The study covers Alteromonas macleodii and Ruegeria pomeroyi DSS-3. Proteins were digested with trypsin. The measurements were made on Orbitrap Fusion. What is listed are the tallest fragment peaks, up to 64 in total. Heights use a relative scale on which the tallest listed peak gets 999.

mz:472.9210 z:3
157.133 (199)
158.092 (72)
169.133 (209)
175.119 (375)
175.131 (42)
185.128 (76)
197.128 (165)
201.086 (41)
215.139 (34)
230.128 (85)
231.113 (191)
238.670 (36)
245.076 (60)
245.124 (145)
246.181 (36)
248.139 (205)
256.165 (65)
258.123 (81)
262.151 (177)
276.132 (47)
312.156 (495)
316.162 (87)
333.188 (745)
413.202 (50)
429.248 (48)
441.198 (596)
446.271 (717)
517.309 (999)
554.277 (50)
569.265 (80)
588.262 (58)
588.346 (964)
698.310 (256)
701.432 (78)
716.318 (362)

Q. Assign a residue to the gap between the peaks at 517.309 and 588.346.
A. Observed 71.037, residue mass 71.037, matched to alanine (A).

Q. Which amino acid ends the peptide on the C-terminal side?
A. R = arginine.

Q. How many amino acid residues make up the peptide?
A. Number of residues: 13.

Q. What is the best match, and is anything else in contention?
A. QFPVDEIAALASR
Reliability: very strong, 99%

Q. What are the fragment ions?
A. {"y1": 175.119, "y2": 262.151, "y3": 333.188, "y4": 446.271, "y5": 517.309, "y6": 588.346, "y7": 701.432, "b2": 276.132, "b6": 716.318, "y1-NH3": 158.092, "y2-NH3": 245.124, "y3-NH3": 316.162, "y4-NH3": 429.248, "b2-H2O": 258.123, "b5-H2O": 569.265, "b6-H2O": 698.310, "a2": 248.139, "internal-IA-CO": 157.133, "internal-PV-CO": 169.133, "internal-IA": 185.128, "internal-PV": 197.128, "internal-DE": 245.076, "internal-IAA": 256.165, "internal-PVD": 312.156, "internal-PVDE": 441.198}